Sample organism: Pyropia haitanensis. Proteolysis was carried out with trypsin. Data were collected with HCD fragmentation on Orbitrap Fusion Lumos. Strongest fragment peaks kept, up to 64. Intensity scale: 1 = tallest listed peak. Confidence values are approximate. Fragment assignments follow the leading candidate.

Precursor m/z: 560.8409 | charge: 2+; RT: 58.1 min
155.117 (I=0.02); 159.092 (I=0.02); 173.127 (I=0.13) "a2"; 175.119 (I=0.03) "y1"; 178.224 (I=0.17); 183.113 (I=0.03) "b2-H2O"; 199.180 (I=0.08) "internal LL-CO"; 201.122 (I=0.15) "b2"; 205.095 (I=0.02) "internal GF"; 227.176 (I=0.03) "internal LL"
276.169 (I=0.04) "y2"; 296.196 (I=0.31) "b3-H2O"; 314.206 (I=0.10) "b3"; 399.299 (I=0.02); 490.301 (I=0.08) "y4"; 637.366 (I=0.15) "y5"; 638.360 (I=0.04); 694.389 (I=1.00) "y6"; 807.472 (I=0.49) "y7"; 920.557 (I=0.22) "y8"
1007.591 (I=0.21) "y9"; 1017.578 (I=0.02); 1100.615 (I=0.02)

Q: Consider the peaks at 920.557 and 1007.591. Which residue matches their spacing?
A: A gap of 87.034 fits serine (S), residue mass 87.032.

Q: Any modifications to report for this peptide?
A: No, none.

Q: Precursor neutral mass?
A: 1119.667 Da, found by subtracting 1.00728 from the m/z and multiplying the difference by 2.

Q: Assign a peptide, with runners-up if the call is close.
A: LSLLGFTLTR (firm)

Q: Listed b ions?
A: b2 and b3.

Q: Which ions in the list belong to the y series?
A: y1, y2, y4, y5, y6, y7, y8 and y9.

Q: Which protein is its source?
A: Uncharacterized protein (I4F81_010256, A0ACC3CCP5, Pyropia yezoensis), residues 518 to 527 (shared; other genes: 1).